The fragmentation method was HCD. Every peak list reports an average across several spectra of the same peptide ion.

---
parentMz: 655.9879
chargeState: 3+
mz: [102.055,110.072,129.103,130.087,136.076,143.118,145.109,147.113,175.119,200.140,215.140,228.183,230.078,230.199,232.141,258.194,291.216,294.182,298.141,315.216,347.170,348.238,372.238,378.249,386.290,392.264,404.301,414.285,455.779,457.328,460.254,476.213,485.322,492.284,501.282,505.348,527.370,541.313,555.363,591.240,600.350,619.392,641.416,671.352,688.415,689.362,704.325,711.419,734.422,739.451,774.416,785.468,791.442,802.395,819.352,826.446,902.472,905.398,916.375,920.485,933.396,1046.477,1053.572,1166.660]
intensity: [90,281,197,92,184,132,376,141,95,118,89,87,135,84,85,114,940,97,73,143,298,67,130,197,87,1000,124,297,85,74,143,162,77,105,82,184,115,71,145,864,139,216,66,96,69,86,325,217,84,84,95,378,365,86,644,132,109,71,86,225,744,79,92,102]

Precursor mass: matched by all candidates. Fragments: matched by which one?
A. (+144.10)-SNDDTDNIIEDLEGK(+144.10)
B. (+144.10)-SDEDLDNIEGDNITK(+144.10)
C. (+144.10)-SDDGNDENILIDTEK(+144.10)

B, peptide (+144.10)-SDEDLDNIEGDNITK(+144.10).

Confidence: high, 99%
Ion assignments:
102.06: imm. E
145.11: cleaved tag
215.14: IT internal
230.08: DN internal
232.14: b1
291.22: y1
347.17: b2
392.26: y2
476.21: b3
505.35: y3
591.24: b4
619.39: y4
704.33: b5
734.42: y5
774.42: y6-NH3
791.44: y6
819.35: b6
902.47: y7-H2O
905.40: a7
916.38: b7-NH3
920.49: y7
933.40: b7
1046.48: b8